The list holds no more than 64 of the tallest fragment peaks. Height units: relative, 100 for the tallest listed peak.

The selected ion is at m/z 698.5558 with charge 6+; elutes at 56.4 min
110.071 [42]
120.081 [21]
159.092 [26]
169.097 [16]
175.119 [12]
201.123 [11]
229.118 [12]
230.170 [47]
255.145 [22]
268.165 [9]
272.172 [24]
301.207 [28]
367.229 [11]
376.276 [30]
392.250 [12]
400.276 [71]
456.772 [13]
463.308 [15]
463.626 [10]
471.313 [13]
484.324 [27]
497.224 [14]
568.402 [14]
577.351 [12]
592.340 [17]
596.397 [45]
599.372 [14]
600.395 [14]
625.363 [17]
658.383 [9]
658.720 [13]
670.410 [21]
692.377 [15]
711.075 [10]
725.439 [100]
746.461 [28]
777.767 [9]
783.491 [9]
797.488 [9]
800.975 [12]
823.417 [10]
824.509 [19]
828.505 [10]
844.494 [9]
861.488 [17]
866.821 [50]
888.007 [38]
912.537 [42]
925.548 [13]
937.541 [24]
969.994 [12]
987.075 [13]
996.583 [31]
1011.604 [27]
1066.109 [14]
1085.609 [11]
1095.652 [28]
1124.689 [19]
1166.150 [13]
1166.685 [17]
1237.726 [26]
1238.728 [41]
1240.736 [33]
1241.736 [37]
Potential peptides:
1. [TMT6plex]-IGPVEVENALAEHPAVAESAVVSSPDK[TMT6plex]DRGEVVK[TMT6plex] (90%)
Molecular formula: C175[13C]12H308N45[15N]3O59; Theoretical neutral mass: 4185.2890 Da; Mass error: +0.5 ppm; Matched intensity: 45%; Bond coverage: 14 of 33; Source protein: Acyl-coenzyme A synthetase ACSM1, mitochondrial (Acsm1, Q91VA0); Residues: 475-508; Measured neutral mass: 4185.291 Da; Order not shown by the fragments: I1-G2, P3-V4, E7-H13, P14-V16, A17-E18, S19-A20, P25-D26, K27-V33
Annotation:
110.071 [42] immonium H
120.081 [21] n/a
159.092 [26] n/a
169.097 [16] n/a
175.119 [12] n/a
201.123 [11] n/a
229.118 [12] n/a
230.170 [47] whole tag
255.145 [22] n/a
268.165 [9] int(PAV)
272.172 [24] n/a
301.207 [28] n/a
367.229 [11] n/a
376.276 [30] y1
392.250 [12] n/a
400.276 [71] b2
456.772 [13] n/a
463.308 [15] n/a
463.626 [10] y8^3
471.313 [13] n/a
484.324 [27] n/a
497.224 [14] n/a
568.402 [14] a4
577.351 [12] n/a
592.340 [17] y12^3
596.397 [45] b4
599.372 [14] n/a
600.395 [14] n/a
625.363 [17] y13^3
658.383 [9] y14^3
658.720 [13] y14^3+i
670.410 [21] n/a
692.377 [15] n/a
711.075 [10] y16^3
725.439 [100] b5
746.461 [28] n/a
777.767 [9] y18^3
783.491 [9] n/a
797.488 [9] n/a
800.975 [12] y10^2
823.417 [10] n/a
824.509 [19] b6
828.505 [10] n/a
844.494 [9] y11^2
861.488 [17] n/a
866.821 [50] y21^3
888.007 [38] y12^2
912.537 [42] n/a
925.548 [13] n/a
937.541 [24] y13^2
969.994 [12] n/a
987.075 [13] y14^2
996.583 [31] n/a
1011.604 [27] n/a
1066.109 [14] y16^2
1085.609 [11] n/a
1095.652 [28] n/a
1124.689 [19] n/a
1166.150 [13] y18^2
1166.685 [17] n/a
1237.726 [26] n/a
1238.728 [41] n/a
1240.736 [33] n/a
1241.736 [37] n/a
Apparently also in the isolation window: [TMT6plex]-AVAQALEVIPR, 2+, precursor 698.43. Ions: y1 175.119, y2 272.172, b3 471.313, y4 484.324, b4 599.372, b5 670.410, b6 783.491, y7 797.488, b7 912.537, y8 925.548, y9 996.583, b8 1011.604, y10 1095.652, b9 1124.689

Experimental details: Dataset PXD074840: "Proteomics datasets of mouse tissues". The sample under study is from Mus musculus. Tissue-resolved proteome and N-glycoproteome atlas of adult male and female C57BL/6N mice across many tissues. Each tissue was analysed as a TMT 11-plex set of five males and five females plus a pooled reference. The sample: strain: C57BL/6N; sex: male and female mixed in TMT set. Protease for the digest: trypsin. Spectra were recorded on Orbitrap Exploris 240 using HCD fragmentation.